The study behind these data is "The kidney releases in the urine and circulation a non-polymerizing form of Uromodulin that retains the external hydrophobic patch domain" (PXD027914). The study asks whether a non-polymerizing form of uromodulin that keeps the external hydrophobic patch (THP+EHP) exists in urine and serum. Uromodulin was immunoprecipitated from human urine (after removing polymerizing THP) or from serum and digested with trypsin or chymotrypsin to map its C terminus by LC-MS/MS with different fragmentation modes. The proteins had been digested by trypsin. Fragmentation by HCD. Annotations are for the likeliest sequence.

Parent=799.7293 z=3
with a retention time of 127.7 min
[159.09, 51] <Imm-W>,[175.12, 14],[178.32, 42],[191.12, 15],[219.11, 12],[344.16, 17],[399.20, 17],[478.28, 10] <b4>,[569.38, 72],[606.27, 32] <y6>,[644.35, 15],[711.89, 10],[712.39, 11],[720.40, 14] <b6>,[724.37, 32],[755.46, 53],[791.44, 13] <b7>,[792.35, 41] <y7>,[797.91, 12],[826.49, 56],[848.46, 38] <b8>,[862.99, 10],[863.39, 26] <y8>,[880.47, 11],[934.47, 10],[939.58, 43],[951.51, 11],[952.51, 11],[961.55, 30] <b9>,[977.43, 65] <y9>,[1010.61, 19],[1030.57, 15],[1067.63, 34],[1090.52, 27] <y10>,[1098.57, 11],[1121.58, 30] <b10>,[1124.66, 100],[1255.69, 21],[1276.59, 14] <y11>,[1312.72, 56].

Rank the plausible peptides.
* VIHQLEAGIC(cam)WINAWGESDAK (confidence 0.99)
Probably co-isolated: SAQGMGGALAWPALLR, 2+, precursor 799.93. Ions: 175.12: y1, 344.16: b4, 569.38: y5, 755.46: y6, 826.49: y7, 939.58: y8, 1010.61: y9, 1067.63: y10, 1124.66: y11, 1255.69: y12, 1312.72: y13